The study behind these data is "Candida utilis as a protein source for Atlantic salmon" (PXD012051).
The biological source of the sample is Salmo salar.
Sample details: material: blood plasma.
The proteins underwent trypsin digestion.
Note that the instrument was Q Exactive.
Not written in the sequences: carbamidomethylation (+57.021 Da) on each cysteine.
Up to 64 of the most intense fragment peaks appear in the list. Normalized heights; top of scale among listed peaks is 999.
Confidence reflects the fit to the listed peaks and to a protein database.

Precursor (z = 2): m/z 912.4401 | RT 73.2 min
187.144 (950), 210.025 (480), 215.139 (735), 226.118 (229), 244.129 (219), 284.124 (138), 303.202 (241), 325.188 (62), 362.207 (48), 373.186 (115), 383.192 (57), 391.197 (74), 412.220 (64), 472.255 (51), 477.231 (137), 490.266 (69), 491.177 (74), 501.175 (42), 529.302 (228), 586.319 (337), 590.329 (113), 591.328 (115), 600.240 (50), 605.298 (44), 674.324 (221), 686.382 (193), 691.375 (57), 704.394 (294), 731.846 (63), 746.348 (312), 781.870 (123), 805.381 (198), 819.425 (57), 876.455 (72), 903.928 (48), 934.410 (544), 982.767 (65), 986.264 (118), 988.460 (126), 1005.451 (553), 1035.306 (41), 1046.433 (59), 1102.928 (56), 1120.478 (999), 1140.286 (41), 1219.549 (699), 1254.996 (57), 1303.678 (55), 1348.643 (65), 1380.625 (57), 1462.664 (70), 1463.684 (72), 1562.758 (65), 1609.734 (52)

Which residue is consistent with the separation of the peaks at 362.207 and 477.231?
The spacing comes out at 115.024. That corresponds to aspartate (D), residue mass 115.027.

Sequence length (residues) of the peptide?
Number of residues: 17.

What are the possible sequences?
TLFDKVDAGMCGPEGVK [99%]

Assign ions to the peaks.
  1120.478 y11
  187.144 a2
  215.139 b2
  1219.549 y12
  1005.451 y10
  934.410 y9
  586.319 y6
  746.348 y7
  704.394 b6
  303.202 y3
  529.302 y5
  674.324 y13++
  244.129 internal-DK
  805.381 y15++
  686.382 b6-H2O
  284.124 internal-GPE
  477.231 b4
  391.197 internal-FDK
  1462.664 y14
  490.266 internal-FDKV
  731.846 y14++
  383.192 internal-PEGV
  819.425 b7
  1609.734 y15
  903.928 p-NH3++
  362.207 b3

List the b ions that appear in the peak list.
b2, b3, b4, b6 and b7.

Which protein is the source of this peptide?
Hemopexin (hpxa, A0A1S3PQV6), residues 395 to 411.

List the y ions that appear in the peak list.
y3, y5, y6, y7, y9, y10, y11, y12, y13, y14 and y15.